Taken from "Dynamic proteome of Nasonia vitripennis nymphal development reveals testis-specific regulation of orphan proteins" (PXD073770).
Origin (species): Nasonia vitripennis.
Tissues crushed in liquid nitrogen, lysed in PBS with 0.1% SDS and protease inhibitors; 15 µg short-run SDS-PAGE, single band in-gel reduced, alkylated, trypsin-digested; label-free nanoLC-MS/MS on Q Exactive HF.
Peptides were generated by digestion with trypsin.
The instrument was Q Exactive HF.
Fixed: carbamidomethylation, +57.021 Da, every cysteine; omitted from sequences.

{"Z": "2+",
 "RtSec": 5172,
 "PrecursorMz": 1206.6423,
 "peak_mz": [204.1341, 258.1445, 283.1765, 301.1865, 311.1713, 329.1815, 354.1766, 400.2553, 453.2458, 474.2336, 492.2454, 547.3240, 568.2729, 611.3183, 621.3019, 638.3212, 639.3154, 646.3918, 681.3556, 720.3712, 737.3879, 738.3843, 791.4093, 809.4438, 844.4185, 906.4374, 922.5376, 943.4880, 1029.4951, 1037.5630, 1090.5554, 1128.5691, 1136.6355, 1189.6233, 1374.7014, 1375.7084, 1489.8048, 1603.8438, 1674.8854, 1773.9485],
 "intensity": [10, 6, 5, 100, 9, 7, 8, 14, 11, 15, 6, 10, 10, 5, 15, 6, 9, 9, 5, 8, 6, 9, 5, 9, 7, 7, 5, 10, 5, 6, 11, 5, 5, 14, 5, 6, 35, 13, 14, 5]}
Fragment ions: 204.1341 y2 +GK, 301.1865 y3 +P, 400.2553 y4 +V, 547.3240 y5 +F, 646.3918 y6 +V, 922.5376 y8 +LY, 1037.5630 y9 +D, 1136.6355 y10 +V, 1489.8048 y13 +PQQ, 1603.8438 y14 +N, 1674.8854 y15 +A, 1773.9485 y16 +V, 258.1445 b3 +SLG, 329.1815 b4 +A, 492.2454 b5 +Y, 639.3154 b6 +F, 738.3843 b7 +V, 1375.7084 b13, 283.1765 y3-H2O, 311.1713 b4-H2O, 474.2336 b5-H2O, 621.3019 b6-H2O, 720.3712 b7-H2O, 791.4093 b8-H2O, 906.4374 b9-NH3, 611.3183 a6, 354.1766 internal-PQQ, 453.2458 internal-PQQV, 568.2729 internal-PQQVD, 681.3556 internal-PQQVDL
Rank 1: SLGAYFVANPQQVDLYVFVPGK
Conf.: high
Next best: none found
PTMs: none | Theoretical neutral mass: 2411.2525 Da | Mass error: +7.3 ppm | Bond coverage: 15 of 21 | Order not shown by the fragments: S1-G3, P10-Q12, L15-Y16, G21-K22